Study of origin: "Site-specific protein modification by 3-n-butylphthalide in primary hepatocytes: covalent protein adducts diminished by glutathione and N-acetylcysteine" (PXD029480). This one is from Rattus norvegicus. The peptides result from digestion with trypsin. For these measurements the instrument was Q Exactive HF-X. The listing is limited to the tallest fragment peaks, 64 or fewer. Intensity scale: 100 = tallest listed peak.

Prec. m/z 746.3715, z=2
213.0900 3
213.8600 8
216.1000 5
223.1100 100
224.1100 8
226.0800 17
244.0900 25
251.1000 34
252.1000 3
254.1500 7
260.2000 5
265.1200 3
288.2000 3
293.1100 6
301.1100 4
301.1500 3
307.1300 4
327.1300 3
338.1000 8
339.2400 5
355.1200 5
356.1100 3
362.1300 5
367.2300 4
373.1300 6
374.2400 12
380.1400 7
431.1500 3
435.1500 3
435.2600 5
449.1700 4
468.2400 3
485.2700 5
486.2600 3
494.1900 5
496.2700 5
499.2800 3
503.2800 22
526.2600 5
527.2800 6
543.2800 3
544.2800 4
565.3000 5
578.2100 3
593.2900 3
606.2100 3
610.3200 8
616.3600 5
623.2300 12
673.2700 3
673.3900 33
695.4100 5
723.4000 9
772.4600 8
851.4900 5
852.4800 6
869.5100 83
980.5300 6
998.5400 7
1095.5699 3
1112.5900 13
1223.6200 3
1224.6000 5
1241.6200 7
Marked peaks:
y2 +LK	260.20
y3 +N	374.24
y4 +E	503.28
y5 +I	616.36
y6 +G	673.39
y7 +V	772.46
y8 +P	869.51
y8(2+)	435.26
y9 +E	998.54
y10 +N	1112.59
y11 +E	1241.62
b2 +SY	251.10
b3 +E	380.14
b4 +N	494.19
b5 +E	623.23
y4-H2O	485.27
y4-NH3	486.26
y8-H2O	851.49
y8-NH3	852.48
y9-H2O	980.53
y10-NH3	1095.57
y11-H2O	1223.62
y11-NH3	1224.60
b3-H2O	362.13
b5-NH3	606.21
a2	223.11
internal PVG	254.15
internal PVGIEN	610.32
Candidates:
1. SYENEPVGIENLK, probability 0.99
PTMs: none
Elemental formula: C65H102N16O24
Precursor mass error: +2.1 ppm
Bonds covered: 10 of 12
Protein match: Microsomal triglyceride transfer protein large subunit (Mttp, D4A1W8)
Order not fixed by the main ion series: S1-Y2, L12-K13